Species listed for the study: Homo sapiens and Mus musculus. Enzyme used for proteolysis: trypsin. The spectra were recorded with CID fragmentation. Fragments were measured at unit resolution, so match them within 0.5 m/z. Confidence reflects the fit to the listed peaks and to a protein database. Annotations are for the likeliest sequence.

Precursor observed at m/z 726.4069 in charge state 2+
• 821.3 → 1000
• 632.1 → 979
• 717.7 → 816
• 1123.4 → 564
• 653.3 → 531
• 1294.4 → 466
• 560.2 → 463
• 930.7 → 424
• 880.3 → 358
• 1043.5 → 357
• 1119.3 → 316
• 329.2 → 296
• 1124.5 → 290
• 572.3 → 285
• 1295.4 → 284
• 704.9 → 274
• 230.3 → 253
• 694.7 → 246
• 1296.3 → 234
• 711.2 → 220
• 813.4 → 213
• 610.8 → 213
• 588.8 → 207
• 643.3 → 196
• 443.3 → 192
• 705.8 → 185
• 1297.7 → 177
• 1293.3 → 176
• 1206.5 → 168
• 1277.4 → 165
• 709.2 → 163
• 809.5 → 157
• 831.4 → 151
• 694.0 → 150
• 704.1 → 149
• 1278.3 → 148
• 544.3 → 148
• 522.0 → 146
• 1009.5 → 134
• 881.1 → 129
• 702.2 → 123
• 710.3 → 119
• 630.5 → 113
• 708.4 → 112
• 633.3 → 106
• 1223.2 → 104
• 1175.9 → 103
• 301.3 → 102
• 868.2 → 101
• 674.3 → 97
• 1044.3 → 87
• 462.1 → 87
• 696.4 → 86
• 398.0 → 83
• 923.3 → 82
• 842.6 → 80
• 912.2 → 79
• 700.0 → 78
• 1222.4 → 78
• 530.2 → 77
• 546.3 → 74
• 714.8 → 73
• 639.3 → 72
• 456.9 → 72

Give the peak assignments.
a1 = 301.3; b1 = 329.2; b2 = 443.3; y4 = 522.0; a3 = 544.3; b3 = 572.3; b4 = 643.3; y6 = 708.4; p-H2O++ = 717.7; y7 = 809.5; b6-H2O = 813.4; b6 = 831.4; y8 = 880.3; y8 isotope = 881.1; b7 = 930.7; y9 = 1009.5; b8 = 1043.5; b8 isotope = 1044.3; y10 = 1123.4; y10 isotope = 1124.5; b9 = 1206.5

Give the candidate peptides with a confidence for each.
(+229.16)-VNEATSVLYAR [very high]